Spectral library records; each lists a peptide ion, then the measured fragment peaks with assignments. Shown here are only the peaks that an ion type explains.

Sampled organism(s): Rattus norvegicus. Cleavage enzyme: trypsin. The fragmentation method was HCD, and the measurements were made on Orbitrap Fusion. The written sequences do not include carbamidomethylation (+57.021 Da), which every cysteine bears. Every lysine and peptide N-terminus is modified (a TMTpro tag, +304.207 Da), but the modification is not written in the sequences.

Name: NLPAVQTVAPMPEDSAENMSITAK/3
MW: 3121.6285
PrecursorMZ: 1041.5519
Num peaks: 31
169.097 85 int. PA
199.108 64 int. PE-CO
212.103 294 int. QT-H2O
227.103 115 int. PE
230.113 113 int. QT
268.165 73 int. PAV
305.214 313 tag ion
342.129 331 int. PED
419.257 521 b1
429.161 110 int. PEDS
451.320 811 y1
500.198 62 int. PEDSA
504.346 201 a2
522.356 363 y2
532.341 922 b2
623.404 773 y3
629.240 140 int. PEDSAE
672.435 105 a4
700.430 999 b4
736.489 116 y4
771.503 177 a5
799.498 606 b5
823.520 348 y5
927.557 159 b6
954.559 110 y6
1010.594 210 b7-H2O
1028.605 195 b7
1068.604 78 y7
1109.661 86 b8-H2O
1127.672 118 b8
1198.709 269 b9
Posterior probability: 99%

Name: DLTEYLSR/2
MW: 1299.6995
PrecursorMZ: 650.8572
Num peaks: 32
136.076 324 Y immonium
158.092 141 y1-NH3
175.119 506 y1
201.123 33 int. LS
245.125 194 y2-NH3
262.151 93 y2
277.154 39 int. YL
305.215 48 tag ion
326.171 61 int. LTE-H2O
344.181 41 int. LTE
358.208 98 y3-NH3
375.235 94 y3
394.161 58 int. TEY
420.241 302 b1
505.330 47 a2
507.245 58 int. LTEY
521.272 66 y4-NH3
533.324 66 b2
538.298 387 y4
616.362 76 b3-H2O
634.373 122 b3
641.853 46 precursor-H2O++
667.341 31 y5
735.421 72 a4
745.405 47 b4-H2O
763.415 475 b4
768.387 71 y6
863.461 72 y7-H2O
881.472 999 y7
898.484 99 a5
926.478 290 b5
1039.562 50 b6
Posterior probability: 99%

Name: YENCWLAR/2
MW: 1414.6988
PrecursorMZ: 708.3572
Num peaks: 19
136.076 344 Y immonium
158.092 207 y1-NH3
159.092 619 W immonium
175.119 999 y1
229.129 88 y2-NH3
246.156 158 y2
305.214 414 tag ion
359.240 137 y3
440.283 120 a1
468.277 198 b1
545.319 107 y4
597.321 118 b2
705.349 115 y5
711.363 210 b3
819.392 432 y6
843.398 134 a4
871.393 391 b4
948.434 118 y7
1057.471 151 b5
Posterior probability: 99%